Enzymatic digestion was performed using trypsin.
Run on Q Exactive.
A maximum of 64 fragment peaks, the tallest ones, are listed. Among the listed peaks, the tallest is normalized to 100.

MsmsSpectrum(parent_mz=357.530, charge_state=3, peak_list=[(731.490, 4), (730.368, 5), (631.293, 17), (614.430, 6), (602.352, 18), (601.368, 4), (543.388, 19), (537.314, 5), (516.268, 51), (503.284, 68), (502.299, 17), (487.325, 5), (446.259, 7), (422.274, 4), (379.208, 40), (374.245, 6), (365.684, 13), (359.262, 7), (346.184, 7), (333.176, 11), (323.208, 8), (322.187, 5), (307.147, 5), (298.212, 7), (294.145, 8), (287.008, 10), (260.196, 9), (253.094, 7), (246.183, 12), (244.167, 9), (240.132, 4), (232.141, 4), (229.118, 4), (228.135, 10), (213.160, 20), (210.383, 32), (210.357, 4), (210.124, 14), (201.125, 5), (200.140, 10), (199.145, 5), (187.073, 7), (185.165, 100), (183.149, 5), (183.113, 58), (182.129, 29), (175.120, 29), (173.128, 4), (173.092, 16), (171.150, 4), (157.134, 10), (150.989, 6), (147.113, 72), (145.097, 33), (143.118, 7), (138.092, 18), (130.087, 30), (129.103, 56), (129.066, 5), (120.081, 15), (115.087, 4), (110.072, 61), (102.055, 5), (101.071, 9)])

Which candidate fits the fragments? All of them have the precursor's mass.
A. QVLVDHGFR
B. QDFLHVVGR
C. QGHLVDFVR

A, which is QVLVDHGFR. The number of matched b and y ions is 8 for A, 2 for B and 1 for C.

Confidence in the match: secure
Annotated peaks:
y_1	175.120
y_2	322.187
y_3	379.208
y_4	516.268
y_5	631.293
y_6	730.368
y_6++	365.684
b_2	228.135
y_5-H2O++	307.147
b_2-H2O	210.124
b_3-H2O	323.208
b_4-H2O	422.274
a_1	101.071
a_2	200.140
Imm-H	110.072
Imm-F	120.081